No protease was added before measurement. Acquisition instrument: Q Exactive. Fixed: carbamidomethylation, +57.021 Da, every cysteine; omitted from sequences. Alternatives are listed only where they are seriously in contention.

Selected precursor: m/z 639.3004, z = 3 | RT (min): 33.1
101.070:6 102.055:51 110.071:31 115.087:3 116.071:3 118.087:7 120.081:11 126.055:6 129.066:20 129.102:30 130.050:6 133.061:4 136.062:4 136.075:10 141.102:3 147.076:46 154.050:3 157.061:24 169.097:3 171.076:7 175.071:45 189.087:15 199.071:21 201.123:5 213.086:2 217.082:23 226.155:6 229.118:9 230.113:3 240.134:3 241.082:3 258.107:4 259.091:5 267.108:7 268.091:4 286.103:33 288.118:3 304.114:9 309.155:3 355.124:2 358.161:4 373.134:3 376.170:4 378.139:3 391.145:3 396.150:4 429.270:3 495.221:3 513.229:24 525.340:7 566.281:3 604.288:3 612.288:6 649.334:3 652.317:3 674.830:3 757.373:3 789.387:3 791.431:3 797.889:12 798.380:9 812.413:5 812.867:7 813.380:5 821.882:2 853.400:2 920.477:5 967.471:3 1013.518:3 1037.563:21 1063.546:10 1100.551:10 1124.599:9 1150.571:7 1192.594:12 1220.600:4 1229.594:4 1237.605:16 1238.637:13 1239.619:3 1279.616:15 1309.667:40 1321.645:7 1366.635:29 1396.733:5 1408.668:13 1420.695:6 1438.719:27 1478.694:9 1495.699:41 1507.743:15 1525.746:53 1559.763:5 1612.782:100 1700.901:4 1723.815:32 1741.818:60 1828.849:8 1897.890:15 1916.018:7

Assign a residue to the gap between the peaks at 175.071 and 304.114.
The distance between the peaks is 129.043, which fits the residue mass of glutamate (E), 129.043.

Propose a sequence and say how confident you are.
SSESSEANSPKSIVHEEV (firm, 99%)

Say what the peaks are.
118.087 y_1+, 376.170 y_3+, 513.229 y_4+, 812.413 y_7+, 1037.563 y_9+, 1124.599 y_10+, 1238.637 y_11+, 1309.667 y_12+, 1438.719 y_13+, 1525.746 y_14+, 1612.782 y_15+, 1741.818 y_16+, 1828.849 y_17+, 175.071 b_2+, 304.114 b_3+, 391.145 b_4+, 229.118 y_2-H2O+, 358.161 y_3-H2O+, 495.221 y_4-H2O+, 1420.695 y_13-H2O+, 1507.743 y_14-H2O+, 797.889 y_15-H2O++, 798.380 y_15-NH3++, 1723.815 y_16-H2O+, 157.061 b_2-H2O+, 286.103 b_3-H2O+, 373.134 b_4-H2O+, 147.076 a_2+, 189.087 int(SE-CO), 199.071 int(SE-H2O), 201.123 int(SI), 217.082 int(SE), 226.155 int(PK), 241.082 int(EE-H2O), 259.091 int(EE), 267.108 int(HE), 288.118 int(SEA), 378.139 int(HEE-H2O), 396.150 int(HEE), 525.340 int(PKSIV), 102.055 immonium E, 110.071 immonium H

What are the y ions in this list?
y1, y3, y4, y7, y9, y10, y11, y12, y13, y14, y15, y16 and y17.